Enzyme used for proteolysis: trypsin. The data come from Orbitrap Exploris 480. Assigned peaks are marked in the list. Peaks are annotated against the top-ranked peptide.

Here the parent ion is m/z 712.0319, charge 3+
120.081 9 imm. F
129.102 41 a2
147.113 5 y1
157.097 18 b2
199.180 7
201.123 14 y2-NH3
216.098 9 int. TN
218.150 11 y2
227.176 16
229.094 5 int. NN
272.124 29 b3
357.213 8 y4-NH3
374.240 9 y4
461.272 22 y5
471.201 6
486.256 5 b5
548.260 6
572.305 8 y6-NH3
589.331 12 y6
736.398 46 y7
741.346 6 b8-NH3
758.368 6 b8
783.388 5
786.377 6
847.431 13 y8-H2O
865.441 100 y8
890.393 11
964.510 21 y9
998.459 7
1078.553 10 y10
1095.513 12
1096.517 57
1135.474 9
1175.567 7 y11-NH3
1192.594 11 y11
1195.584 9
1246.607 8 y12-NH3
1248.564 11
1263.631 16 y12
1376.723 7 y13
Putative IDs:
- GVDITNSALANNVEFQSGVAK (very strong, 99%)
Elemental formula: C91H148N26O33
Calculated mass: 2133.0702 Da
Mass error: +1.7 ppm
Explained intensity: 74%
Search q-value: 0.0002
Observed mass: 2133.074 Da
Peptide ends: one end was not made by the enzyme
Order not shown by the fragments: G1-V2, I4-T5, N6-A8, G18-V19